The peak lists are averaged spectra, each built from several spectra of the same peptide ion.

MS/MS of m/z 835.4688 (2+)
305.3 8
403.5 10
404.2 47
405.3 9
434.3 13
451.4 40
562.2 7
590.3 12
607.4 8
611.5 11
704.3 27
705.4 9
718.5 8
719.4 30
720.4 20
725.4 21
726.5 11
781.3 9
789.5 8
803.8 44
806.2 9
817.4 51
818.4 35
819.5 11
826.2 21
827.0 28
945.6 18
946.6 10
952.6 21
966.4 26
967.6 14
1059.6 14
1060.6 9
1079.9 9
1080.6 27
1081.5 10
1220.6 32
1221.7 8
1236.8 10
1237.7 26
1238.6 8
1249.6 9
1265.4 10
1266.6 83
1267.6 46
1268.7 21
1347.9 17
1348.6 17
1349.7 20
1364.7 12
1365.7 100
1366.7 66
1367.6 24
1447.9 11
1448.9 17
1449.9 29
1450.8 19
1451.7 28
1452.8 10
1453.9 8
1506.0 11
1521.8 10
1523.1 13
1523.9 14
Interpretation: [+304.2054]-VWNLQNC[+57.0215]K[+304.2054]
Reliability: high, 99%
Formula: C60[13C]14H120N20[15N]2O19S
Explained intensity: 41%
Residues the ladder does not order: none
Interpreted peaks:
305.3 8 ?
403.5 10 ?
404.2 47 b1
405.3 9 b1 isotope
434.3 13 y1-NH3
451.4 40 y1
562.2 7 a2
590.3 12 b2
607.4 8 ?
611.5 11 y2
704.3 27 b3
705.4 9 b3 isotope
718.5 8 ?
719.4 30 ?
720.4 20 ?
725.4 21 y3
726.5 11 y3 isotope
781.3 9 ?
789.5 8 a4
803.8 44 ?
806.2 9 ?
817.4 51 b4
818.4 35 b4 isotope
819.5 11 ?
826.2 21 ?
827.0 28 ?
945.6 18 b5
946.6 10 b5 isotope
952.6 21 ?
966.4 26 y5
967.6 14 ?
1059.6 14 b6
1060.6 9 b6 isotope
1079.9 9 ?
1080.6 27 y6
1081.5 10 y6 isotope
1220.6 32 ?
1221.7 8 ?
1236.8 10 ?
1237.7 26 ?
1238.6 8 ?
1249.6 9 y7-NH3
1265.4 10 ?
1266.6 83 y7
1267.6 46 y7 isotope
1268.7 21 ?
1347.9 17 ?
1348.6 17 ?
1349.7 20 ?
1364.7 12 ?
1365.7 100 ?
1366.7 66 ?
1367.6 24 ?
1447.9 11 ?
1448.9 17 ?
1449.9 29 ?
1450.8 19 ?
1451.7 28 ?
1452.8 10 ?
1453.9 8 ?
1506.0 11 ?
1521.8 10 ?
1523.1 13 ?
1523.9 14 ?

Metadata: Sampled organism(s): Arabidopsis thaliana. Peptide fragmentation: CID. Low-resolution MS/MS; allow 0.5 m/z on fragment masses.